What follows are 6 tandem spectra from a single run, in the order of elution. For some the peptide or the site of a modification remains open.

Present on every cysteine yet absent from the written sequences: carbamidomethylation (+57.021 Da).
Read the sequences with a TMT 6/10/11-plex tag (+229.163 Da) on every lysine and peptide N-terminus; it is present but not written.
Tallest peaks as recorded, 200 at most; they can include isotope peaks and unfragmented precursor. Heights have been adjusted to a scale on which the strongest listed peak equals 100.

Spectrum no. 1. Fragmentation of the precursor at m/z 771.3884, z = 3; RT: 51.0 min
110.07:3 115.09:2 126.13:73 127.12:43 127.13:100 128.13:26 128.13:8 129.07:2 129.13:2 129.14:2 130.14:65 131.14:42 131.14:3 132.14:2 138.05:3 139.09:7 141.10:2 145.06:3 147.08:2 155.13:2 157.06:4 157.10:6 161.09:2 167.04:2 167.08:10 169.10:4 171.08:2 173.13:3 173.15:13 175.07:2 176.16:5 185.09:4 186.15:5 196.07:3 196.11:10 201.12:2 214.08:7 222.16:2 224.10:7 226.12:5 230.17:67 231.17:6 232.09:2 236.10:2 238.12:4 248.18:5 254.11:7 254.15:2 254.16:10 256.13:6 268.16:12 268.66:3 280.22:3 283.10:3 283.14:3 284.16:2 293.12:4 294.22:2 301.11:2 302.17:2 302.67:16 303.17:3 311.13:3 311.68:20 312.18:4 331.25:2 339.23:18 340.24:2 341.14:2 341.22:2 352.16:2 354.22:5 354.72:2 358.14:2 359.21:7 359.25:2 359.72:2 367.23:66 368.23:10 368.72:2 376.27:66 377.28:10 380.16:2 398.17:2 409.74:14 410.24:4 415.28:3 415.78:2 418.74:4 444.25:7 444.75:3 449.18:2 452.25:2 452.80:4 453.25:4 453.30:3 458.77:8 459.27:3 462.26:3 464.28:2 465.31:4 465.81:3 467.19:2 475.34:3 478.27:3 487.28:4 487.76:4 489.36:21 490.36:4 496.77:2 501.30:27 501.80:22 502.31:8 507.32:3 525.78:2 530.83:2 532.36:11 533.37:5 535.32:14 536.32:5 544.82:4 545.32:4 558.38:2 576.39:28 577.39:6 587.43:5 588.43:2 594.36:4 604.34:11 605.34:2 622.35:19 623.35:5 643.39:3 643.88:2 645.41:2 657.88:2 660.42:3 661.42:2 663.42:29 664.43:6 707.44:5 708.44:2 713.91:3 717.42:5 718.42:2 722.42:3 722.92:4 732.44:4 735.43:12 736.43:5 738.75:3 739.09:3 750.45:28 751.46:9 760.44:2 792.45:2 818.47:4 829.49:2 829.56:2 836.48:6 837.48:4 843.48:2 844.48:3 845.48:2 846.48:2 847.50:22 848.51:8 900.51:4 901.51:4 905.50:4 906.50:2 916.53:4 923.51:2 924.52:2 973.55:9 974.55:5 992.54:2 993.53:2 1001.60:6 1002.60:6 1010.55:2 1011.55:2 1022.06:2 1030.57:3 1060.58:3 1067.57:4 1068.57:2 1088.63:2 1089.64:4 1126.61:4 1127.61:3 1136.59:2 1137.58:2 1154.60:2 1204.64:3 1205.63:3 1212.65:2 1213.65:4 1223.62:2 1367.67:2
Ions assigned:
- immonium H, 110.07
- tag reporter, 126.13
- tag reporter, 127.12
- tag reporter, 127.13
- tag reporter, 128.13
- tag reporter, 128.13
- tag reporter, 129.13
- tag reporter, 129.14
- tag reporter, 130.14
- tag reporter, 131.14
- tag reporter, 131.14
- tag reporter isotope, 132.14
- internal PA-CO, 141.10
- internal SG, 145.06
- internal SS-CO, 147.08
- internal SS-H2O, 157.06
- internal PS-CO, 157.10
- internal PS-H2O, 167.08
- internal PA, 169.10
- internal SL-CO, 173.13
- internal SS, 175.07
- internal PS, 185.09
- internal SL, 201.12
- internal SSG-H2O, 214.08
- cleaved tag, 230.17
- cleaved tag isotope, 231.17
- internal SSG, 232.09
- internal PAS-H2O, 238.12
- internal PAS, 256.13
- b_3++, 268.16
- b_3++ isotope, 268.66
- internal SLT-H2O, 284.16
- internal SLT, 302.17
- b_4-H2O++, 302.67
- b_4-H2O++ isotope, 303.17
- b_4++, 311.68
- b_4++ isotope, 312.18
- a_1, 339.23
- a_1 isotope, 340.24
- b_5-H2O++, 359.21
- y_1-NH3, 359.25
- b_5-H2O++ isotope, 359.72
- b_1, 367.23
- b_1 isotope, 368.23
- y_1, 376.27
- y_1 isotope, 377.28
- b_6-H2O++, 409.74
- b_6-H2O++ isotope, 410.24
- b_6++, 418.74
- b_7-H2O++, 453.25
- y_7-H3PO4++, 458.77
- y_7-H3PO4++ isotope, 459.27
- b_7++, 462.26
- b_2, 464.28
- y_8-H3PO4++, 487.28
- y_2, 489.36
- y_2 isotope, 490.36
- b_8-H2O++, 496.77
- a_3, 507.32
- b_3, 535.32
- b_3 isotope, 536.32
- y_3-H2O, 558.38
- y_3, 576.39
- y_3 isotope, 577.39
- a_4, 594.36
- b_4-H2O, 604.34
- b_4-H2O isotope, 605.34
- b_4, 622.35
- b_4 isotope, 623.35
- y_4-H2O, 645.41
- y_4, 663.42
- y_4 isotope, 664.43
- a_5, 707.44
- a_5 isotope, 708.44
- b_5-H2O, 717.42
- b_5-H2O isotope, 718.42
- y_5-H2O, 732.44
- b_5, 735.43
- b_5 isotope, 736.43
- y_5, 750.45
- y_5 isotope, 751.46
- b_6-H2O, 818.47
- y_6-H2O, 829.49
- b_6, 836.48
- b_6 isotope, 837.48
- y_6, 847.50
- y_6 isotope, 848.51
- b_7-H2O, 905.50
- b_7-H2O isotope, 906.50
- y_7-H3PO4, 916.53
- b_7, 923.51
- b_7 isotope, 924.52
- y_8-H3PO4, 973.55
- y_8-H3PO4 isotope, 974.55
- b_8-H2O, 992.54
- b_8-H2O isotope, 993.53
- b_8, 1010.55
- y_9-H3PO4, 1060.58
- b_9, 1067.57
- b_9 isotope, 1068.57
- b_10-H2O, 1136.59
- b_10, 1154.60
- y_11-H3PO4, 1204.64
- b_11-H2O, 1223.62
- b_13-H3PO4, 1367.67
Candidates, best first:
1) HPASLTSSGSSGS[+79.9663]PSSSIK 98%
Mods: phosphorylation on S13
Molecular formula: C88[13C]8H161N24[15N]2O37P
Explained intensity: 75%
From protein: Protein TANC1 (TANC1, Q9C0D5)
Precursor neutral mass: 2311.143 Da

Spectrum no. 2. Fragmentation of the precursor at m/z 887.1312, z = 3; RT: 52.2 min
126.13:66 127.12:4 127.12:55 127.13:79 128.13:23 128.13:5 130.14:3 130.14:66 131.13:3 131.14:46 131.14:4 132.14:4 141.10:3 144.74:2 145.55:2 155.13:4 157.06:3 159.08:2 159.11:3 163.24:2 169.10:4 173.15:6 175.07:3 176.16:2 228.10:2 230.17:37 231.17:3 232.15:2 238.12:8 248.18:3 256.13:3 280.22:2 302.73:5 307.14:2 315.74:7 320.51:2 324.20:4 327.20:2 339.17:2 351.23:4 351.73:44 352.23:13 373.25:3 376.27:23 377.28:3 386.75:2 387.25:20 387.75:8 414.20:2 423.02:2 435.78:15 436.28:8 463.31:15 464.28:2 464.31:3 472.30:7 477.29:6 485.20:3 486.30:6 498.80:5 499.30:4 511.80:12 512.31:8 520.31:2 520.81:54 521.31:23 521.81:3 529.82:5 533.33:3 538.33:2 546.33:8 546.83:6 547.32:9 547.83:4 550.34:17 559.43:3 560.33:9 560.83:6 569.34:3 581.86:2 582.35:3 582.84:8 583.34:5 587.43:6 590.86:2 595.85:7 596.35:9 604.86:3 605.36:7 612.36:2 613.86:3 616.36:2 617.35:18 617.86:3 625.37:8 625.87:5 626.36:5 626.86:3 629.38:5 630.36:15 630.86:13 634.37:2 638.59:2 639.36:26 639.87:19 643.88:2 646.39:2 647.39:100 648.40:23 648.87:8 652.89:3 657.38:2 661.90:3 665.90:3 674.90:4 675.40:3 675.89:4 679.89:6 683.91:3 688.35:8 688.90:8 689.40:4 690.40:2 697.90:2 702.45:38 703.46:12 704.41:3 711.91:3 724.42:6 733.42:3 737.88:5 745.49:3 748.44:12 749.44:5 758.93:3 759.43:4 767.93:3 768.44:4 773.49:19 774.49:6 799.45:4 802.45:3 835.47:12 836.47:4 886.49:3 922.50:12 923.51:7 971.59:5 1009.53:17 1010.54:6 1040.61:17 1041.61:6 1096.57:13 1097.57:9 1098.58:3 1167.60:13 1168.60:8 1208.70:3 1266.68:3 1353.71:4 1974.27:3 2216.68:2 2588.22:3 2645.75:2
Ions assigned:
- tag reporter, 126.13
- tag reporter, 127.12
- tag reporter, 127.12
- tag reporter, 127.13
- tag reporter, 128.13
- tag reporter, 128.13
- tag reporter, 130.14
- tag reporter, 130.14
- tag reporter, 131.13
- tag reporter, 131.14
- tag reporter, 131.14
- tag reporter isotope, 132.14
- internal AP-CO, 141.10
- internal SS-H2O, 157.06
- internal AS, 159.08
- internal AP, 169.10
- internal SS, 175.07
- cleaved tag, 230.17
- cleaved tag isotope, 231.17
- internal PAS-H2O, 238.12
- internal PAS, 256.13
- y_4++, 324.20
- b_2++, 351.73
- b_2++ isotope, 352.23
- y_1, 376.27
- y_1 isotope, 377.28
- b_3++, 387.25
- b_3++ isotope, 387.75
- b_4++, 435.78
- b_4++ isotope, 436.28
- y_2, 463.31
- y_2 isotope, 464.31
- b_5-H2O++, 477.29
- b_5++, 486.30
- b_6-H3PO4++, 520.81
- b_6-H3PO4++ isotope, 521.31
- b_6-H3PO4++ 2nd isotope, 521.81
- y_3, 550.34
- a_1, 559.43
- b_7-H3PO4++, 569.34
- b_1, 587.43
- b_8-H3PO4++, 604.86
- y_4-H2O, 629.38
- y_4, 647.39
- y_4 isotope, 648.40
- b_9-H2O++, 688.35
- b_10-H3PO4++, 697.90
- b_2, 702.45
- b_2 isotope, 703.46
- b_11-H3PO4++, 733.42
- b_10-H2O++, 737.88
- a_3, 745.49
- y_5, 748.44
- y_5 isotope, 749.44
- b_3, 773.49
- b_3 isotope, 774.49
- y_6, 835.47
- y_6 isotope, 836.47
- y_7, 922.50
- y_7 isotope, 923.51
- b_5, 971.59
- y_8, 1009.53
- y_8 isotope, 1010.54
- b_6-H3PO4, 1040.61
- b_6-H3PO4 isotope, 1041.61
- y_9, 1096.57
- y_9 isotope, 1097.57
- y_9 2nd isotope, 1098.58
- y_10, 1167.60
- y_10 isotope, 1168.60
- b_8-H3PO4, 1208.70
- y_12, 1353.71
Candidates, best first:
1) KDAPTS[+79.9663]PASVASSSSTPSSK 98%
Mods: phosphorylation on S6
Molecular formula: C101[13C]12H191N25[15N]3O42P
Explained intensity: 71%
From protein: Transducin-like enhancer protein 3 (TLE3, Q04726)
Precursor neutral mass: 2658.372 Da

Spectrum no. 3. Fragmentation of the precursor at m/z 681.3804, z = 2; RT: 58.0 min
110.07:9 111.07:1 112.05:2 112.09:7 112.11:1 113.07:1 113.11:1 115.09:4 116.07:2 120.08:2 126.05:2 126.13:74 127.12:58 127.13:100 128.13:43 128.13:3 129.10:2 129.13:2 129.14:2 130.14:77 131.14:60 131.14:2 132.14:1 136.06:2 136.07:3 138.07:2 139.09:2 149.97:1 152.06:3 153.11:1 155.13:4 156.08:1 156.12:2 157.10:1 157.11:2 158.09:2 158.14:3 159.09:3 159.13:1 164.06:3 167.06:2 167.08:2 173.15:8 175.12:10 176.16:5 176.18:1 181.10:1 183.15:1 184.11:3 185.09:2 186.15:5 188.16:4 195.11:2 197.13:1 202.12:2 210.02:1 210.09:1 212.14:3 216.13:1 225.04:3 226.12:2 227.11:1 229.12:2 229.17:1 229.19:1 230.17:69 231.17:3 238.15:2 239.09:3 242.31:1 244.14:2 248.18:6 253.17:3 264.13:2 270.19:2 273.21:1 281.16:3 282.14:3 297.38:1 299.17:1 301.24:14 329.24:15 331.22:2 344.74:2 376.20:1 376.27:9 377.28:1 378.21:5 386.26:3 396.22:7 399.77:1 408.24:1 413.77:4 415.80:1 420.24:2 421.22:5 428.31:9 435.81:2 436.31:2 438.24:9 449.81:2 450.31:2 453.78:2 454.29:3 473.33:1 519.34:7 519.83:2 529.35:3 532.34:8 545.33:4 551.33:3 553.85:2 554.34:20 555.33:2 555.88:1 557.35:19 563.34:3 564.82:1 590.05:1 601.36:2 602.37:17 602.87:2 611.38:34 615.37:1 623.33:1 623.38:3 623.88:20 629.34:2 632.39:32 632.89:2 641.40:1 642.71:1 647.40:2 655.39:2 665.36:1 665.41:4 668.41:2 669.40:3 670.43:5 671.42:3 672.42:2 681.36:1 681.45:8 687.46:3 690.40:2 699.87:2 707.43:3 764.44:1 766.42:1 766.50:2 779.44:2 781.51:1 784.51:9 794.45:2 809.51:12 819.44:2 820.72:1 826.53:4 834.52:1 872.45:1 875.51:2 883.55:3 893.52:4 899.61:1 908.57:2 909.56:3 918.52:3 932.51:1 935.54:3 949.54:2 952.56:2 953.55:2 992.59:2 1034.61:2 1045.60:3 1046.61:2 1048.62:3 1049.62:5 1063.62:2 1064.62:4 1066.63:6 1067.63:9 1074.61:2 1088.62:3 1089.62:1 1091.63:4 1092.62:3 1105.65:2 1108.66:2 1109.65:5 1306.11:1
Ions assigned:
- immonium R-NH3, 112.09
- tag reporter, 126.13
- tag reporter, 127.12
- tag reporter, 127.13
- tag reporter, 128.13
- tag reporter, 128.13
- tag reporter, 129.13
- tag reporter, 129.14
- tag reporter, 130.14
- tag reporter, 131.14
- tag reporter, 131.14
- tag reporter isotope, 132.14
- y_1-H2O, 157.11
- y_1-NH3, 158.09
- y_1, 175.12
- cleaved tag, 230.17
- cleaved tag isotope, 231.17
- y_2-H3PO4, 244.14
- a_1, 301.24
- b_1, 329.24
- b_5++, 413.77
- b_2, 428.31
- y_4-H3PO4, 438.24
- b_6-NH3++, 453.78
- a_3, 529.35
- b_8-H3PO4++, 545.33
- b_3, 557.35
- prec-H3PO4++, 632.39
- prec-H3PO4++ isotope, 632.89
- b_4, 670.43
- y_6-H3PO4, 707.43
- b_5-NH3, 809.51
- b_5, 826.53
- y_8-H3PO4, 935.54
Candidates, best first:
1) VVELRPPS[+79.9663]R 99%
Mods: phosphorylation on S8
Molecular formula: C54[13C]4H102N16[15N]O18P
Explained intensity: 58%
From protein: PHD and RING finger domain-containing protein 1 (PHRF1, Q9P1Y6)
Precursor neutral mass: 1360.746 Da

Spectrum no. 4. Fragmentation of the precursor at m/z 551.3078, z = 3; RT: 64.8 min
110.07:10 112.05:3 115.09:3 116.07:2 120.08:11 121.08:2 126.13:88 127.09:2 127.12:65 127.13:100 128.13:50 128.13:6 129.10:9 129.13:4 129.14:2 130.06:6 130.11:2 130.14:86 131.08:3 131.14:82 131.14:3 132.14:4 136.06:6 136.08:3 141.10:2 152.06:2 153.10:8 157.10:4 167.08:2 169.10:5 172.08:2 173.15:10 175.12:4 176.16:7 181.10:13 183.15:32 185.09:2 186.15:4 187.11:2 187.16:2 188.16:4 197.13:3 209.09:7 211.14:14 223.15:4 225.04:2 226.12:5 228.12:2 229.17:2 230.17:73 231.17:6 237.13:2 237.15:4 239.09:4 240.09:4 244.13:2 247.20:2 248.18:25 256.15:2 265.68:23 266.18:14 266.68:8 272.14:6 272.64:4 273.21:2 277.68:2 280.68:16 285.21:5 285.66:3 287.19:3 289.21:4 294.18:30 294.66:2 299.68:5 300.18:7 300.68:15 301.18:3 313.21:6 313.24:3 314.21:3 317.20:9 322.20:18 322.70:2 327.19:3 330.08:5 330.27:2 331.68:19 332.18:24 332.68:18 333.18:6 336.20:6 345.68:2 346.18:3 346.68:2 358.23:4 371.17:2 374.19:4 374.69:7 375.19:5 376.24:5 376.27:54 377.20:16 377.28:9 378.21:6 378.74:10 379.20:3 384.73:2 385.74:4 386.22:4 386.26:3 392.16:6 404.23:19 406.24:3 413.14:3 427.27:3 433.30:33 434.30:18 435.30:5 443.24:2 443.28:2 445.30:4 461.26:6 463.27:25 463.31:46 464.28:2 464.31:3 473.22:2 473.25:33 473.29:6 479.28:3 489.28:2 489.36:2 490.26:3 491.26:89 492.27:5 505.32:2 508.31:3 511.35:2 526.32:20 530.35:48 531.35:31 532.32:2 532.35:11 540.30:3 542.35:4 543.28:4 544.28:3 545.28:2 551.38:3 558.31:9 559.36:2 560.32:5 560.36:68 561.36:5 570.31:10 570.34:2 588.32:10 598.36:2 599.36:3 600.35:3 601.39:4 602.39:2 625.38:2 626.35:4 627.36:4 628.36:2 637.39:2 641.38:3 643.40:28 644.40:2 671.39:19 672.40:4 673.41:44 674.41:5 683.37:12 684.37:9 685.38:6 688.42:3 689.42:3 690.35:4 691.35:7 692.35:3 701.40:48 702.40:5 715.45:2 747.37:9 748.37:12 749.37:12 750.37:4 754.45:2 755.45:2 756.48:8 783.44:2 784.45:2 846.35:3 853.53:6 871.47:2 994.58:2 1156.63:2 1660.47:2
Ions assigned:
- tag reporter, 126.13
- tag reporter, 127.12
- tag reporter, 127.13
- tag reporter, 128.13
- tag reporter, 128.13
- tag reporter, 129.13
- tag reporter, 129.14
- tag reporter, 130.14
- tag reporter, 131.14
- tag reporter, 131.14
- tag reporter isotope, 132.14
- internal SP-CO, 157.10
- internal SP-H2O, 167.08
- internal PI-CO, 183.15
- internal SP, 185.09
- internal PI, 211.14
- y_2-H2O++, 223.15
- cleaved tag, 230.17
- cleaved tag isotope, 231.17
- y_3++, 280.68
- a_1, 289.21
- b_1, 317.20
- y_4-H3PO4++, 322.20
- y_4-H3PO4++ isotope, 322.70
- a_2, 376.24
- y_1, 376.27
- y_1 isotope, 377.28
- y_5-H3PO4++, 378.74
- b_2-H2O, 386.22
- internal PLT[+79.9663], 392.16
- b_2, 404.23
- y_6-H3PO4++, 427.27
- y_2-H2O, 445.30
- a_3, 463.27
- y_2, 463.31
- a_3 isotope, 464.28
- y_2 isotope, 464.31
- b_3-H2O, 473.25
- b_3, 491.26
- b_3 isotope, 492.27
- y_3-H2O, 542.35
- a_4, 560.32
- y_3, 560.36
- y_3 isotope, 561.36
- b_4-H2O, 570.31
- b_4, 588.32
- y_4-H3PO4, 643.40
- y_4-H3PO4 isotope, 644.40
- a_5, 673.41
- a_5 isotope, 674.41
- b_5, 701.40
- b_5 isotope, 702.40
- y_5-H3PO4, 756.48
- y_6-H3PO4, 853.53
- b_8-H3PO4, 994.58
Candidates, best first:
1) SSSPIPLT[+79.9663]PSK 99%
Mods: phosphorylation on T8
Molecular formula: C65[13C]8H125N14[15N]2O24P
Explained intensity: 59%
From protein: MSL complex subunit 3 (MSL3, Q8N5Y2)
Precursor neutral mass: 1650.902 Da

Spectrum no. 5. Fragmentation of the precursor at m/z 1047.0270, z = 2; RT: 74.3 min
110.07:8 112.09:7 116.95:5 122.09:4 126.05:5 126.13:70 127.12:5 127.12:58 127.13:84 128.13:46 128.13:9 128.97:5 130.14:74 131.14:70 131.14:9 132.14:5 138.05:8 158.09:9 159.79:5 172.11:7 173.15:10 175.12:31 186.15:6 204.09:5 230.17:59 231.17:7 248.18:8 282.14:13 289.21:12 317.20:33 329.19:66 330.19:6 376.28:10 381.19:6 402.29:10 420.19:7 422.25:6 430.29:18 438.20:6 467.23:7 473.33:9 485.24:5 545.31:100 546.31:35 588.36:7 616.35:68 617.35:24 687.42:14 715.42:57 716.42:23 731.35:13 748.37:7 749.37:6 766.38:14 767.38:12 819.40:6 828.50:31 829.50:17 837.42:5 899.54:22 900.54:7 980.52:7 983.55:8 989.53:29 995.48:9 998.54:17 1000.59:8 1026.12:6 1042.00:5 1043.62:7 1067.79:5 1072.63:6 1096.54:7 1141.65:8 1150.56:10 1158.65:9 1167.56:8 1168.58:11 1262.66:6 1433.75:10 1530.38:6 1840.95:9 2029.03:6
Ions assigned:
- immonium R-NH3, 112.09
- tag reporter, 126.13
- tag reporter, 127.12
- tag reporter, 127.12
- tag reporter, 127.13
- tag reporter, 128.13
- tag reporter, 128.13
- tag reporter, 130.14
- tag reporter, 131.14
- tag reporter, 131.14
- tag reporter isotope, 132.14
- y_1-NH3, 158.09
- y_1, 175.12
- cleaved tag, 230.17
- cleaved tag isotope, 231.17
- internal PPS, 282.14
- a_1, 289.21
- b_1, 317.20
- y_3, 329.19
- y_3 isotope, 330.19
- a_2, 402.29
- b_2, 430.29
- y_5-H3PO4, 485.24
- b_3, 545.31
- b_3 isotope, 546.31
- a_4, 588.36
- b_4, 616.35
- b_4 isotope, 617.35
- a_5, 687.42
- b_5, 715.42
- b_5 isotope, 716.42
- y_8-H3PO4, 766.38
- b_6, 828.50
- b_6 isotope, 829.50
- y_9-H3PO4, 837.42
- b_7, 899.54
- b_7 isotope, 900.54
- y_11-H3PO4, 995.48
- b_8, 1000.59
- y_12-H3PO4, 1096.54
- b_10, 1158.65
- y_13-H3PO4, 1167.56
Candidates, best first:
1) SIDAVIATASAPPSSS[+79.9663]PGR 85%
2) SIDAVIATASAPPSS[+79.9663]SPGR 10%
Same sequence; the site is what is uncertain.
Mods: phosphorylation on S16
Molecular formula: C83[13C]4H147N23[15N]O33P
Explained intensity: 78%
From protein: Histone-lysine N-methyltransferase ASH1L (ASH1L, Q9NR48)
Precursor neutral mass: 2092.039 Da

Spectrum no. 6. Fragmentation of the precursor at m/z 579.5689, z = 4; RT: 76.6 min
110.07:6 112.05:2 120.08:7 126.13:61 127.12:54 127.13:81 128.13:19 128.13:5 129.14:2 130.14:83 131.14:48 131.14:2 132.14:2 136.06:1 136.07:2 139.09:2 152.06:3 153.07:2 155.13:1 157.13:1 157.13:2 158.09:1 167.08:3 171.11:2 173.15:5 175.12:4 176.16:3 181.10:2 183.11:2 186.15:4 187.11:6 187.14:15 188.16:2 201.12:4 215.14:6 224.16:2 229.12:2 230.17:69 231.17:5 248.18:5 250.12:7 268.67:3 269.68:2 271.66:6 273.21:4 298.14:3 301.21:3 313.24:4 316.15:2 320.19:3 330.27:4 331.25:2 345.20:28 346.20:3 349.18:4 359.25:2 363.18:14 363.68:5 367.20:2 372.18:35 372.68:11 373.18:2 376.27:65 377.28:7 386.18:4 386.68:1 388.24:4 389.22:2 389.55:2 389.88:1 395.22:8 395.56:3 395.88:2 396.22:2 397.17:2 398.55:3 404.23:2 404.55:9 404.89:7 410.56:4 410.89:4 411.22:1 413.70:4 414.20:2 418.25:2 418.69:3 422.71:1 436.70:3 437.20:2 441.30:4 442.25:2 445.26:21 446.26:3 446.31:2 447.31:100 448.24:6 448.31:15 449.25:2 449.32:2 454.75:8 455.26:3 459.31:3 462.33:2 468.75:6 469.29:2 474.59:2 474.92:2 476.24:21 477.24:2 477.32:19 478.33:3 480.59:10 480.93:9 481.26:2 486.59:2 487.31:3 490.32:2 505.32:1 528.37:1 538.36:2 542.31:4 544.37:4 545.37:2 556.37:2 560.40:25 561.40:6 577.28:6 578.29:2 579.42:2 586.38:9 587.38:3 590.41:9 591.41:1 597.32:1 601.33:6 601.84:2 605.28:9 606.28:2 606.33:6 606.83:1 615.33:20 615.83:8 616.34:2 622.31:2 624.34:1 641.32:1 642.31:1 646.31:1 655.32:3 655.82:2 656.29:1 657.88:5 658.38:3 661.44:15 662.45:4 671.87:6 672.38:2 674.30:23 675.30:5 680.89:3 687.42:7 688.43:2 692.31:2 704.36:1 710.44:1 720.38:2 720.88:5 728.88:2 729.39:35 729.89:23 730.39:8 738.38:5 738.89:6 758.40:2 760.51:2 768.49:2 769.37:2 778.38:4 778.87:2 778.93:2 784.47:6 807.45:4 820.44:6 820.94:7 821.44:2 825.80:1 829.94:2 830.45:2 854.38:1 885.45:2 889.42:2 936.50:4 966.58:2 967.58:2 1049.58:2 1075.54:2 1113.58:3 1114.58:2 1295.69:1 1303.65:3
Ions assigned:
- tag reporter, 126.13
- tag reporter, 127.12
- tag reporter, 127.13
- tag reporter, 128.13
- tag reporter, 128.13
- tag reporter, 129.14
- tag reporter, 130.14
- tag reporter, 131.14
- tag reporter, 131.14
- tag reporter isotope, 132.14
- internal VT-H2O, 183.11
- internal TL-CO, 187.14
- internal VT, 201.12
- internal TL, 215.14
- y_2++, 224.16
- internal LD, 229.12
- cleaved tag, 230.17
- cleaved tag isotope, 231.17
- internal DVT-H2O, 298.14
- internal DVT, 316.15
- b_1, 345.20
- b_1 isotope, 346.20
- y_1-NH3, 359.25
- y_1, 376.27
- y_1 isotope, 377.28
- internal TK-H2O, 441.30
- y_2, 447.31
- a_2, 448.24
- y_2 isotope, 448.31
- y_2 2nd isotope, 449.32
- internal TK, 459.31
- b_2, 476.24
- b_2 isotope, 477.24
- internal PTK-H2O, 538.36
- internal PTK, 556.37
- y_3, 560.40
- y_3 isotope, 561.40
- a_3, 577.28
- a_3 isotope, 578.29
- internal KLD, 586.38
- internal KLD isotope, 587.38
- b_3, 605.28
- b_3 isotope, 606.28
- b_7-H3PO4++, 615.33
- b_7-H3PO4++ isotope, 615.83
- b_7-H3PO4++ 2nd isotope, 616.34
- b_7-H2O++, 655.32
- b_7-H2O++ isotope, 655.82
- y_4, 661.44
- y_4 isotope, 662.45
- b_8-H3PO4++, 671.87
- b_8-H3PO4++ isotope, 672.38
- b_4-H3PO4, 674.30
- b_4-H3PO4 isotope, 675.30
- internal TKLD, 687.42
- internal TKLD isotope, 688.43
- b_9-H3PO4++, 729.39
- b_9-H3PO4++ isotope, 729.89
- b_9-H3PO4++ 2nd isotope, 730.39
- y_5, 760.51
- b_9-H2O++, 769.37
- b_9++, 778.38
- internal PTKLD, 784.47
Candidates, best first:
1) DMES[+79.9663]PTKLDVTLAK 80%
2) DMESPT[+79.9663]KLDVTLAK 15%
Same sequence; the site is what is uncertain.
From protein: Microtubule-associated protein 4 (MAP4, P27816)
Precursor neutral mass: 2314.246 Da

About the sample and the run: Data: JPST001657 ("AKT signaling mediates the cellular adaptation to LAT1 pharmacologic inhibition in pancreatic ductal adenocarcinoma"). The sample is from Homo sapiens. Protease for the digest: trypsin. Instrument = Q Exactive.